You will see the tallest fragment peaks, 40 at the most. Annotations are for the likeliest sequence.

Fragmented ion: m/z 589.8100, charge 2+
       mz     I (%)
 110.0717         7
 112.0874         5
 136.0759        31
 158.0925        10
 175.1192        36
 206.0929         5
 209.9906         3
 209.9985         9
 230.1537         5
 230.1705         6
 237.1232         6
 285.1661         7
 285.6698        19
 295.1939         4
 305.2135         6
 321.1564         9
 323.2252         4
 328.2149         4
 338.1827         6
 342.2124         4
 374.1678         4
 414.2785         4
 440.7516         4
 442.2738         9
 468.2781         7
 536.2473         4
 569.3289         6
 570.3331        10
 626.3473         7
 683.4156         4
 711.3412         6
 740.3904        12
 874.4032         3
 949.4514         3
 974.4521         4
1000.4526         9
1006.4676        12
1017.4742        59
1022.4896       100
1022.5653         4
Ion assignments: {"112.09": "imm R-NH3", "136.08": "imm Y", "158.09": "y1-NH3", "175.12": "y1", "305.21": "whole tag", "321.16": "y2-NH3", "338.18": "y2", "374.17": "int TGNT", "468.28": "b1", "536.25": "y4-NH3", "569.33": "b2", "626.35": "b3", "711.34": "y6", "740.39": "b4"}
Peptide: (+304.21)-YTGNTYR
ID confidence: 99%
Formula: C46[13C]7H80N12[15N]2O16
Calculated monoisotopic mass: 1177.6052 Da
Error: +0.2 ppm
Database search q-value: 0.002
Source protein: Fibronectin (FN1, P02751)
Location: 101-107
Species: Homo sapiens

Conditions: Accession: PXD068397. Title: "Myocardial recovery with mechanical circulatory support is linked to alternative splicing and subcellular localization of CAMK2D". The sample was sourced from Homo sapiens. Digest: trypsin. The instrument used was Q Exactive HF-X. Multiply charged fragments may be listed at their singly charged m/z, since the data were charge-deconvoluted.